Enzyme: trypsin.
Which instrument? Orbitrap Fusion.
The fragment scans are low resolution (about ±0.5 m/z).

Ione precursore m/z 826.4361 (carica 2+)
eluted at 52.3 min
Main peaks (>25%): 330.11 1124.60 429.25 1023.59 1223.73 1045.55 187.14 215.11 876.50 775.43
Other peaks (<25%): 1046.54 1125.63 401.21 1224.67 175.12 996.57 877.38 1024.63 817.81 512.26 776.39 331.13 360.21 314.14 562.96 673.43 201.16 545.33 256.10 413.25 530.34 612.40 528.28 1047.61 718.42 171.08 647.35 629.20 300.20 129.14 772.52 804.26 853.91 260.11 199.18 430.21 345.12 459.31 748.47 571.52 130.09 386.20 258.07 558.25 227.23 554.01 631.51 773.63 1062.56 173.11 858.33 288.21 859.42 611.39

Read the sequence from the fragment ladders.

The precursor, m/z 826.4361 with charge state 2+, has neutral mass 1650.858 Da.

Beginning at water plus a proton (19.018), read the y ions from the C-terminus:
y(n) 360.21: +341.19 = a stretch that the mass alone does not identify
y(n) 459.31: +99.10 = V
y(n) 530.34: +71.03 = A
y(n) 631.51: +101.17 = T
y(n) 718.42: +86.91 = S
y(n) 775.43: +57.01 = G
y(n) 876.50: +101.07 = T
y(n) 1023.59: +147.09 = F
y(n) 1124.60: +101.01 = T
y(n) 1223.73: +99.13 = V
The last y ion falls 428.13 short of MH+, which corresponds to a stretch that the mass alone does not identify

The b ladder begins at 1.007 (a proton) and is read from the N-terminus:
b2 215.11: +214.10 = a gap that could be D + V, or L/I + T
b3 330.11: +115.00 = D
b4 429.25: +99.14 = V
b5 528.28: +99.03 = V
b6 629.20: +100.92 = T
b7 776.39: +147.19 = F

Together the steps give {214.10}DVVTFTGSTAV{341.19}, with each open stretch written as its mass.

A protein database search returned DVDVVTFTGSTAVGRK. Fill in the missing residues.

- DV: calculated 214.095, observed 214.10
- GRK: calculated 341.218, observed 341.19
Calculated mass 1650.858 Da; observed 1650.858 Da.

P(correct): 0.99
Labelled peaks: 330.11 b3+; 1124.60 y11+; 429.25 b4+; 1023.59 y10+; 1223.73 y12+; 187.14 a2+; 215.11 b2+; 876.50 y9+; 775.43 y8+; 1125.63 y11+ isotope; 401.21 a4+; 1224.67 y12+ isotope; 1024.63 y10+ isotope; 512.26 y10++ or y5-H2O+; 776.39 b7+; 360.21 y3+; 562.96 y11++; 530.34 y5+; 528.28 b5+; 718.42 y7+; 629.20 b6+; 129.14 y1-H2O+; 430.21 b4+ isotope; 459.31 y4+; 748.47 a7+; 631.51 y6+; 611.39 b6-H2O+